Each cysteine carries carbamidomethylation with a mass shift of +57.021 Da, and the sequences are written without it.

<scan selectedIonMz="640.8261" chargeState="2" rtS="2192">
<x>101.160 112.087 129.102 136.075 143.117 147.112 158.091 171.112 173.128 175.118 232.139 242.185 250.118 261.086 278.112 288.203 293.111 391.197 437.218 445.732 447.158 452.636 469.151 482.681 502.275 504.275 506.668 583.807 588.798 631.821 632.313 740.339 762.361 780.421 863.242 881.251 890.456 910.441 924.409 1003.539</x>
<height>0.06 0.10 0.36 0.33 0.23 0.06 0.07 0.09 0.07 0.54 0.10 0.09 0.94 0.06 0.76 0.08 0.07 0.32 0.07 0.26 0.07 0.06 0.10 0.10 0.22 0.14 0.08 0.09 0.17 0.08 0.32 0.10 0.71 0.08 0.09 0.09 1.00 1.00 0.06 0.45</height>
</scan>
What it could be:
1. NYIKEETLDR [99%]
Mods: none | Molecular formula: C55H89N15O20 | Theoretical neutral mass: 1279.6408 Da | Matched intensity: 68% | Cleavages seen: 6 of 9 | Residues whose order the peaks leave open: T7-D9
Fragment assignments:
175.118 → y1
504.275 → y4
762.361 → y6
890.456 → y7
445.732 → y7++
1003.539 → y8
502.275 → y8++
583.807 → y9++
278.112 → b2
391.197 → b3
158.091 → y1-NH3
437.218 → y7-NH3++
261.086 → b2-NH3
250.118 → a2
631.821 → parent-H2O++
632.313 → parent-NH3++
242.185 → internal-IK
112.087 → imm. R-NH3
136.075 → imm. Y

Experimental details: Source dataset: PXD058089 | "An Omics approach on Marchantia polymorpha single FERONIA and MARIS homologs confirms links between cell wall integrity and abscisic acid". The sample was sourced from Marchantia polymorpha. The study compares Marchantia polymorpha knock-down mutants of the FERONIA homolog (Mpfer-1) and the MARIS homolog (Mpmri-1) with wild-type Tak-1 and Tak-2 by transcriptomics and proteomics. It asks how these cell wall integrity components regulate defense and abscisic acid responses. Experimental condition: run type: fraction series; material: thallus with rhizoids; pooled conditions: Tak-1, Tak-2, Mpfer-1, Mpmri-1; extract: strong cation exchange fractionation; fraction: SCX fraction 7. Proteolysis: trypsin. Data were collected with HCD fragmentation on Q Exactive Plus.